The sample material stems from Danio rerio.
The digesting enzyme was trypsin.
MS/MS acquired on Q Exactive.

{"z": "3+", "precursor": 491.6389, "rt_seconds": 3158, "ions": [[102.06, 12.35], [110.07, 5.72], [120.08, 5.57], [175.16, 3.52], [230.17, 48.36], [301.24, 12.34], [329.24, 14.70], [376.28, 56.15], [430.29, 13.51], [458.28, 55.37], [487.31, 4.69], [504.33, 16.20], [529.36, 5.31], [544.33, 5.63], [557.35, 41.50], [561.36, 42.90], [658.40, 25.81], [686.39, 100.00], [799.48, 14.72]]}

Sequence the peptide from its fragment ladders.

Converting the precursor at m/z 491.6389 (3+) to neutral mass gives 1471.895 Da.

From the C-terminus, the y series, with water plus one proton (19.018) as its origin:
y1 376.28: +357.26 = K(+229.16)
y2 504.33: +128.05 = Q
y3 561.36: +57.03 = G
From the final y ion to the whole peptide (MH+): 911.54 = a gap, not read here

In the b series, reading runs from the N-terminus and begins at a proton (1.007):
b1 329.24: +328.23 = V with the terminal +229.16
b2 458.28: +129.04 = E
b3 557.35: +99.07 = V
b4 686.39: +129.04 = E
b5 799.48: +113.09 = L/I

Between the cleavages of b 799.48 and y 561.36, by the precursor mass: 113.07 = L/I

It matches (+229.16)-VEVELLGQK(+229.16), which is 1471.902 Da by calculation. The ladders do not distinguish L from I.

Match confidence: confident
Marked peaks:
102.06: immonium E
230.17: tag ion
301.24: a1
329.24: b1
376.28: y1
430.29: a2
458.28: b2
487.31: y2-NH3
504.33: y2
529.36: a3
544.33: y3-NH3
557.35: b3
561.36: y3
658.40: a4
686.39: b4
799.48: b5